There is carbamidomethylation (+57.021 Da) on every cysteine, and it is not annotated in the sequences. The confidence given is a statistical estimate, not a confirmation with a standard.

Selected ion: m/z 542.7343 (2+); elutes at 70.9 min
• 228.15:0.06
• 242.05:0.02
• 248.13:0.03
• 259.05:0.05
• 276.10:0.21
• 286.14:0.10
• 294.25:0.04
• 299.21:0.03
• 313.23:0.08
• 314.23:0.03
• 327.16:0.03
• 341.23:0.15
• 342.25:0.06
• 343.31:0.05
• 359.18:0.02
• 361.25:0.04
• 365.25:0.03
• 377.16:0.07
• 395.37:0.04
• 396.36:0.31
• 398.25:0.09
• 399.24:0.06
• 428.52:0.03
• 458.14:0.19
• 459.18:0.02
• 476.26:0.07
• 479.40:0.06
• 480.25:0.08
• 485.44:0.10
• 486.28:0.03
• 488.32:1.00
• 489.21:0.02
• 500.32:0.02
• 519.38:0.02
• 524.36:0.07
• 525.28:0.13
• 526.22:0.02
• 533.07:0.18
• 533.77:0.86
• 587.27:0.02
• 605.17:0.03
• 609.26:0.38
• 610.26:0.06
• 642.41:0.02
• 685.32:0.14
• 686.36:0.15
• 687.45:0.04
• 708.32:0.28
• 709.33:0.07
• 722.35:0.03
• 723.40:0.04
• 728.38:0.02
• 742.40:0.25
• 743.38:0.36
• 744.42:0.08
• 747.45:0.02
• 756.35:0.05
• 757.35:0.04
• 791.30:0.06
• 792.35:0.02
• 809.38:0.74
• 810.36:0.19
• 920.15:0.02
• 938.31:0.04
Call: DCTVEDAFK
Reliability: 99%
Alternative assignments: n/a
Modifications: only the fixed ones | Molecular formula: C45H69N11O18S | Mass error: -0.2 ppm | Share of listed intensity explained: 51% | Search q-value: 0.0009 | Protein match: EF-hand domain-containing protein (A0A8W8MDN1) | Protein positions: 271-279 | Precursor neutral mass: 1083.454 Da | Order taken from the database: none
Annotated peaks: 294.25 -> y2, 365.25 -> y3, 480.25 -> y4, 609.26 -> y5, 708.32 -> y6, 809.38 -> y7, 485.44 -> y8^2, 276.10 -> b2, 377.16 -> b3, 476.26 -> b4, 605.17 -> b5, 791.30 -> b7, 938.31 -> b8, 396.36 -> y7-H2O^2, 359.18 -> b3-H2O, 458.14 -> b4-H2O, 587.27 -> b5-H2O, 248.13 -> a2, 533.77 -> prec-H2O^2, 459.18 -> b4-H2O M+1, 610.26 -> y5 M+1, 709.33 -> y6 M+1, 810.36 -> y7 M+1

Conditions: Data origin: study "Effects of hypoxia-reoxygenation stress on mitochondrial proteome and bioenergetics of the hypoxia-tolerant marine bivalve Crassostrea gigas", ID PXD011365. The sample was sourced from Magallana gigas. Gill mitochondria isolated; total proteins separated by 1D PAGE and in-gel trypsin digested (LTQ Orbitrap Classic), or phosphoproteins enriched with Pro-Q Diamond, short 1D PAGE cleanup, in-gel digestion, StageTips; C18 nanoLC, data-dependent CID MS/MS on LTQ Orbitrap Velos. Sample conditions: material: gill mitochondria; extract: phosphoprotein-enriched mitochondrial proteins. Digest: trypsin. Precursors were fragmented using CID. Expect fragment mass errors of up to 0.5 m/z.